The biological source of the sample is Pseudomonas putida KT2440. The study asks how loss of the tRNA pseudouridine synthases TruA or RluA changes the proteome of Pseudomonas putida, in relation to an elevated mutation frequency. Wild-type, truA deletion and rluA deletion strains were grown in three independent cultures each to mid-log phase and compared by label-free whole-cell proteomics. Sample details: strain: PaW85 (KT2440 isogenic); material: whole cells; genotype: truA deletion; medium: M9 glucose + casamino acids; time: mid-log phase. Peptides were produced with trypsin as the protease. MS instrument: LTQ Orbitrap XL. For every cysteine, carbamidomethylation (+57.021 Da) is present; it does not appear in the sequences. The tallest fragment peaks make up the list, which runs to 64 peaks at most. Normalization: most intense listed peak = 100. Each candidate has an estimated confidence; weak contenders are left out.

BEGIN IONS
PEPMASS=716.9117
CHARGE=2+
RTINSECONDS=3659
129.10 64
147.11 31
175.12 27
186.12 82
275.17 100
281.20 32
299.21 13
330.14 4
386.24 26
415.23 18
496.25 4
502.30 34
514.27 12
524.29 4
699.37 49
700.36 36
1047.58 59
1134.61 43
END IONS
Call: GKISPTNKFIAEK, 90%
Calculated monoisotopic mass: 1431.8086 Da
Mass error: +0.2 ppm
Matched intensity: 55%
Bonds covered: 4 of 12
Protein: Glutamylpolyamine synthetase (spuB, Q88CJ7)
Order taken from the database: G1-K2, P5-E12
Peak labels: y1-H2O 129.10, y1 147.11, b2 186.12, b3-H2O 281.20, b3 299.21, b4 386.24, y9^2 524.29, y9 1047.58, y10 1134.61